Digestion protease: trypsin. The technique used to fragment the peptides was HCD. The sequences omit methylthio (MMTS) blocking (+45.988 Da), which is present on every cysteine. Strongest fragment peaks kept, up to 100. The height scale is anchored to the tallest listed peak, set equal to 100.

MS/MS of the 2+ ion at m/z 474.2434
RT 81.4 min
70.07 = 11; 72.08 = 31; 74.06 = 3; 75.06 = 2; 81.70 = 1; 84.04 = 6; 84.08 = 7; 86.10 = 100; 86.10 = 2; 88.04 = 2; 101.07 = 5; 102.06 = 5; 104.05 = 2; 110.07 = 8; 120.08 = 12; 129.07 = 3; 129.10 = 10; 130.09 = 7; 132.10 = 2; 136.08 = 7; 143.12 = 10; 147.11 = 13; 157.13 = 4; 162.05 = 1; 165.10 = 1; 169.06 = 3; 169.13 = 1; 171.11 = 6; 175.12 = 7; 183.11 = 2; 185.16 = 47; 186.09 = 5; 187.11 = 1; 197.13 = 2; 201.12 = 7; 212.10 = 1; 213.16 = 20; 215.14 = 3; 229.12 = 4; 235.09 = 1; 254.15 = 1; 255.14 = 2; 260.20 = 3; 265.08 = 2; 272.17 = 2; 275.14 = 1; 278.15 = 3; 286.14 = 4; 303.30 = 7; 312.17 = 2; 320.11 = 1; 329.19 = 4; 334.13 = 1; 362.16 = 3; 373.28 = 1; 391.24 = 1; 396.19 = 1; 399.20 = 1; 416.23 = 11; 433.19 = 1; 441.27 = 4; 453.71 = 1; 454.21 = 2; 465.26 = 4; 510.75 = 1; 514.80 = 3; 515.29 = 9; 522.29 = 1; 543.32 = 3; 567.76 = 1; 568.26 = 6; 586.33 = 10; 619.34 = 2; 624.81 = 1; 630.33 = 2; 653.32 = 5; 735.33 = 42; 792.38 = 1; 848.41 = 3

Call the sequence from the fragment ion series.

The precursor ion at m/z 474.2434 carries charge 2+, so its neutral mass is 946.472 Da.

Series: y; read from: C-terminus; start: water plus a proton (19.018):
y1 175.12: +156.10 = R
y2 272.17: +97.05 = P
y3 329.19: +57.02 = G
y4 416.23: +87.04 = S
y5 515.29: +99.06 = V
y6 586.33: +71.04 = A
y7 735.33: +149.00 = C(+45.99)
y8 848.41: +113.08 = L/I
Going from the last y ion to the whole peptide (MH+): 99.07 = V

The b ions, taken from the N-terminus, build up from a proton (1.007):
b2 213.16: +212.15 = a mass that would fit L/I + V
b3 362.16: +149.00 = C(+45.99)
b4 433.19: +71.03 = A

Assigned peptide VLCAVSGPR, theoretical mass 946.473 Da. The masses do not tell L from I, so that choice is not read from the ladders.

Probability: 0.99
Marked peaks: 70.07 immonium P | 72.08 immonium V | 86.10 immonium L/I | 143.12 internal-AV-CO | 171.11 internal-AV | 175.12 y1 | 185.16 a2 | 187.11 internal-VS | 213.16 b2 | 255.14 y2-NH3 | 272.17 y2 | 312.17 y3-NH3 | 320.11 internal-CAV | 329.19 y3 | 334.13 internal-LCA | 362.16 b3 | 399.20 y4-NH3 | 416.23 y4 | 433.19 b4 | 515.29 y5 | 586.33 y6 | 735.33 y7 | 848.41 y8